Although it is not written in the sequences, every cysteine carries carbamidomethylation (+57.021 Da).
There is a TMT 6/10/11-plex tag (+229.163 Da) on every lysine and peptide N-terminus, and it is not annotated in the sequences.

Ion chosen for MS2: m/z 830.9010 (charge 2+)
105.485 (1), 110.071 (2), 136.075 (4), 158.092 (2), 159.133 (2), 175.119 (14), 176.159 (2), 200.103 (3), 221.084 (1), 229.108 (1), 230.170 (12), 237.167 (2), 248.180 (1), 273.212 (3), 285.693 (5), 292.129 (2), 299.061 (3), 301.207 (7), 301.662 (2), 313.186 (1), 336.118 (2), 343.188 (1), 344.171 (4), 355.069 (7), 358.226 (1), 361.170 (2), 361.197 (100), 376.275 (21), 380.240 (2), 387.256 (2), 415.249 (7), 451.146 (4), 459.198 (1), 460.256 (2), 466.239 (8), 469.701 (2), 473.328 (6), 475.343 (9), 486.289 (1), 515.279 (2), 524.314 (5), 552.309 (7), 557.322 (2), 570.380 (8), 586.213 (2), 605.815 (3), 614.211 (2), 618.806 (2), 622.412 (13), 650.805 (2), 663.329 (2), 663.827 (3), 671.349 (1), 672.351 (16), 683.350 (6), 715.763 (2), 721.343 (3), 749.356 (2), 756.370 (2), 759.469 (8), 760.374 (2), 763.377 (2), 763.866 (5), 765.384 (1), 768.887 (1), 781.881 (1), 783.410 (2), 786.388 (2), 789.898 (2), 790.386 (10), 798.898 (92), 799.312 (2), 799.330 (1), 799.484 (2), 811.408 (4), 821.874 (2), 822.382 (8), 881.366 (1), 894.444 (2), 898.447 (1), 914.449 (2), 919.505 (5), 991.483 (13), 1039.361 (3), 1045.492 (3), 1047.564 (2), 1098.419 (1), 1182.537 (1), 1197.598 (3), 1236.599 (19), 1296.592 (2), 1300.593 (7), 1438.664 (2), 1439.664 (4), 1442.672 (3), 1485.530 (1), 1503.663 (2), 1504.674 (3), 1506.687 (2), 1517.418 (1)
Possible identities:
1. ANHMQM(ox)LNDWR (99%)
Modified residues: oxidation on M6; Elemental formula: C67[13C]4H110N21[15N]O20S2; Theoretical neutral mass: 1659.7813 Da; Precursor error: +3.7 ppm; Backbone bonds with an ion: 7 of 10; Order taken from the database: M6-D9
Annotated peaks: immonium H = 110.071; y1-17 = 158.092; y1 = 175.119; intact tag = 230.170; a1 = 273.212; b1 = 301.207; y2-18 = 343.188; y2-17 = 344.171; y2 = 361.197; a2 = 387.256; b2 = 415.249; y3-17 = 459.198; a3 = 524.314; b3 = 552.309; b9(2+) = 650.805; b4 = 683.350; a5 = 783.410; y6-64 = 786.388; parent-64(2+) = 798.898; b5 = 811.408; parent-17(2+) = 822.382; b6-64 = 894.444; y7-64 = 914.449; y8-64 = 1045.492; b9-64 = 1236.599; y10-64 = 1296.592; b9 = 1300.593

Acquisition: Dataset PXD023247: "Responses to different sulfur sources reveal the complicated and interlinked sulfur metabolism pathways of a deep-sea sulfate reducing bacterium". The sample derives from Oceanidesulfovibrio marinus. Experimental condition: run type: fraction series; strain: CS1; material: cells. The digest was prepared with trypsin. Run on Q Exactive Plus, fragmented with HCD.